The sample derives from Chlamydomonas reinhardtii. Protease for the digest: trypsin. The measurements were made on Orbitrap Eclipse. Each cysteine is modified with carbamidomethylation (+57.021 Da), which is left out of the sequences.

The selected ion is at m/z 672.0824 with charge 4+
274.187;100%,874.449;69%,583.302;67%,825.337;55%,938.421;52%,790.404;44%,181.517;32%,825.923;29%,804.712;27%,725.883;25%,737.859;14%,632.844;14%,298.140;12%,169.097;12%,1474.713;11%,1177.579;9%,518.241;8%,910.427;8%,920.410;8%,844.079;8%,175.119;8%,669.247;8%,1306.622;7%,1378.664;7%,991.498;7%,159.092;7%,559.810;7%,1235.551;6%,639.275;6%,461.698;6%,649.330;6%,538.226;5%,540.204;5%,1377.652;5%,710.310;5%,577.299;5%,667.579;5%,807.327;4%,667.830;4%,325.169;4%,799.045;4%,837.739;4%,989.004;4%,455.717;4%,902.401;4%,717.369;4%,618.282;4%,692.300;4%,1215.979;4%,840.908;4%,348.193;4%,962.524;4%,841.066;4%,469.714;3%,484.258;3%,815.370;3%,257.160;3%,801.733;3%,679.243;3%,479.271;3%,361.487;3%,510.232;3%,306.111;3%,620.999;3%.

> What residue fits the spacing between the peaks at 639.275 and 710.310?
Subtraction gives 71.035, which matches the residue mass of alanine (A) (71.037).

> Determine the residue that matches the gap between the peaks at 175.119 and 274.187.
The gap comes to 99.068. The residue that fits is valine (V), residue mass 99.068.

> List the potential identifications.
GVEDHTADIPAEWFSRPKPYDVR
Reliability: 99%

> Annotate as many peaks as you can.
175.119	y1
274.187	y2
649.330	y5
325.169	y5^2+
632.844	y10^2+
725.883	y11^2+
484.258	y11^3+
790.404	y12^2+
825.923	y13^2+
874.449	y14^2+
583.302	y14^3+
620.999	y15^3+
538.226	b5
639.275	b6
710.310	b7
825.337	b8
938.421	b9
469.714	b9^2+
518.241	b10^2+
1235.551	b12
618.282	b12^2+
804.712	b21^3+
837.739	b22^3+
257.160	y2-NH3
717.369	y11-NH3^2+
692.300	b7-H2O
807.327	b8-H2O
920.410	b9-H2O
510.232	a5
910.427	a9
667.579	precursor-H2O^4+
667.830	precursor-NH3^4+
169.097	internal PA
298.140	internal PAE
159.092	immonium W

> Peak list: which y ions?
y1, y2, y5, y10, y11, y12, y13, y14 and y15.

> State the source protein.
5-methyltetrahydropteroyltriglutamate--homocysteine S-methyltransferase (CHLRE_03g180750v5, A8JH37), residues 413 to 435.

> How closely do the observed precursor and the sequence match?
Calculated m/z 672.0819 implies an error of +0.8 ppm.

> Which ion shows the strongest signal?
The signal at m/z 274.187 is annotated y2: the last 2 residues (VR), charge 1+.